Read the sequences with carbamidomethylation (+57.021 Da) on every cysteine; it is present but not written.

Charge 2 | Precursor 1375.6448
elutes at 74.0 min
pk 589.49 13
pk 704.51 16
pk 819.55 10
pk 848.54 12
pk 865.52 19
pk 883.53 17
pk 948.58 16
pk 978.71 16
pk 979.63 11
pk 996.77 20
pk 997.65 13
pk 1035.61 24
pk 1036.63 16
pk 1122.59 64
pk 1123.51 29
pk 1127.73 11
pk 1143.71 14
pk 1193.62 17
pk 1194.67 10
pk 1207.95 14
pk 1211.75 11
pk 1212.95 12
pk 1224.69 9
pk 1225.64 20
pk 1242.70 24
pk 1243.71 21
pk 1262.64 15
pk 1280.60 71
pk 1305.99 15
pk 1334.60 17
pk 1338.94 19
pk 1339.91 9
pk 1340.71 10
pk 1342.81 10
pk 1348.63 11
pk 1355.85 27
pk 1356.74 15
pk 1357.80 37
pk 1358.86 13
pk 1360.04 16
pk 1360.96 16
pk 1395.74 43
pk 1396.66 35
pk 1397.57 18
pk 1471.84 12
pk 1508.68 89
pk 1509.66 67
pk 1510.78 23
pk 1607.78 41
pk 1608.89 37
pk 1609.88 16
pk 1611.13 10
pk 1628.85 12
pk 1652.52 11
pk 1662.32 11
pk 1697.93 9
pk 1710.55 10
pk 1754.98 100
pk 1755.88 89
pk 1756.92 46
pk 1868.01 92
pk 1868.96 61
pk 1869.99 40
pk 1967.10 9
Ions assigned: y16 1754.98, y17 1868.01, y14 1508.68, y16 13C 1755.88, y12 1280.60, y14 13C 1509.66, y10 1122.59, y17 13C 1868.96, y13 1395.74, y15 1607.78, y15 13C 1608.89, y13 13C 1396.66, y10 13C 1123.51, b12 1355.85, b11 1242.70, y9 1035.61, b11 13C 1243.71, b11-NH3 1225.64, b8-H2O 865.52, y11 1193.62, b8 883.53, y9 13C 1036.63, y6 704.51, b9-H2O 978.71, y8 948.58, y12-H2O 1262.64, b12 13C 1356.74, b10 1143.71, y5 589.49, b15 1628.85, y23^2 1212.95, y11 13C 1194.67, y7 819.55, b16-H2O 1697.93, b11-H2O 1224.69, y18 1967.10
Possible sequences:
  YYQGSQGVIFVLDSASSEDDLETAR: 0.99
Modifications: none
Formula: C119H180N30O45
Calculated mass: 2749.2719 Da
Precursor error: +1.1 ppm
Intensity explained: 72%
Bonds covered: 15 of 24
Protein's organism: Mus musculus
Residues whose order the peaks leave open: Q3-G7, L21-R25

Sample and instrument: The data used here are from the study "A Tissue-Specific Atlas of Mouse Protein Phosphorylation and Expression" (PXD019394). The sample was taken from Mus musculus. Tissue protein extracts separated by SDS-PAGE (65 µg), gel slices digested in-gel with trypsin; phosphopeptides enriched by SCX fractionation and IMAC; LC-MS/MS on LTQ-Velos-Orbitrap. Recorded for this sample: run type: fraction series; material: brain; extract: whole proteome, in-gel tryptic digest; fraction: 11. Protein cleavage by trypsin. Fragmentation was done with CID. Fragments were measured at unit resolution, so match them within 0.5 m/z.